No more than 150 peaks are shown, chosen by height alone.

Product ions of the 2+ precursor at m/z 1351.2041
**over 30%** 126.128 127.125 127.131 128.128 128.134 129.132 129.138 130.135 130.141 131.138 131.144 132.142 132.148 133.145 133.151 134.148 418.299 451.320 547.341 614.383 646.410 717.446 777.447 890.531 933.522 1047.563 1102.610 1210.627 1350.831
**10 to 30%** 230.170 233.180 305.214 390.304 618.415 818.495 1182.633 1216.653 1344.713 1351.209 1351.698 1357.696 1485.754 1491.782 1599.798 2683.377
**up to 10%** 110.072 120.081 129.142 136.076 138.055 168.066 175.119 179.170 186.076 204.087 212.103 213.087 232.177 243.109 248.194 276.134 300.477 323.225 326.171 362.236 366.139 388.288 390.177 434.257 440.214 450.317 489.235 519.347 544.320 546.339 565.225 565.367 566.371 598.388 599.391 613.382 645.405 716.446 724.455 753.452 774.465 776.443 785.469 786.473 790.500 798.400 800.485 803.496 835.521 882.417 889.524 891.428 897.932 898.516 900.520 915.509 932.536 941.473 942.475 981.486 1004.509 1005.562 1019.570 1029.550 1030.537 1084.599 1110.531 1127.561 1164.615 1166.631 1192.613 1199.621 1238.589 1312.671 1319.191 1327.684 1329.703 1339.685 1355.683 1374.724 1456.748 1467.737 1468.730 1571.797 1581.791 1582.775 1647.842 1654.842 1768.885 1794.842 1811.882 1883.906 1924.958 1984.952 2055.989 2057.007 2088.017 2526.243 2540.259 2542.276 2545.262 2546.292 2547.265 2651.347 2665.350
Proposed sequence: [+304.2071]-LEVATDNYFQNPDLYYK[+304.2071]
Confidence: 99%
Modified residues: a TMTpro tag on the N-terminus and a TMTpro tag on K17 | Chemical formula: C113[13C]14H187N23[15N]4O37 | Calculated mass: 2700.3932 Da | Intensity explained: 87% | Cleavages seen: 16 of 16 | Species: Python bivittatus | Measured neutral mass: 2700.394 Da | Order not shown by the fragments: none
Peak labels: 120.081 imm F, 126.128 tag reporter, 127.125 tag reporter, 127.131 tag reporter, 128.128 tag reporter, 128.134 tag reporter, 129.132 tag reporter, 129.138 tag reporter, 129.142 tag reporter, 130.135 tag reporter, 130.141 tag reporter, 131.138 tag reporter, 131.144 tag reporter, 132.142 tag reporter, 132.148 tag reporter, 133.145 tag reporter, 133.151 tag reporter, 134.148 tag reporter, 136.076 imm Y, 212.103 int NP, 213.087 int PD, 243.109 int QN, 276.134 int FQ, 305.214 tag ion, 326.171 int PDL, 390.177 int FQN, 390.304 a1, 418.299 b1, 440.214 int LYY, 451.320 y1, 489.235 int PDLY, 519.347 a2, 547.341 b2, 614.383 y2, 618.415 a3, 646.410 b3, 717.446 b4, 777.447 y3, 790.500 a5, 800.485 b5-H2O, 818.495 b5, 890.531 y4, 915.509 b6-H2O, 933.522 b6, 1005.562 y5, 1019.570 a7, 1029.550 b7-H2O, 1030.537 b7-NH3, 1047.563 b7, 1084.599 y6-H2O, 1102.610 y6, 1182.633 a8, 1192.613 b8-H2O, 1199.621 y7-NH3, 1210.627 b8, 1216.653 y7, 1327.684 y8-NH3, 1329.703 a9, 1339.685 b9-H2O, 1344.713 y8, 1351.209 precursor++, 1351.698 precursor++ 13C, 1357.696 b9, 1467.737 b10-H2O, 1468.730 b10-NH3, 1485.754 b10, 1491.782 y9, 1571.797 a11, 1581.791 b11-H2O, 1582.775 b11-NH3, 1599.798 b11, 1654.842 y10, 1768.885 y11, 1794.842 b13-NH3, 1811.882 b13, 1883.906 y12, 1924.958 b14, 1984.952 y13, 2055.989 y14, 2057.007 y14 13C, 2088.017 b15

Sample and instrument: organism=Python bivittatus. Recorded for this sample: material: heart ventricle tissue; mixed: pooled feeding timepoints (TMT multiplex). Proteolysis: trypsin. Instrument used: Q Exactive HF-X. Processing: isotope clusters collapsed and converted to charge 1; other peaks left as measured.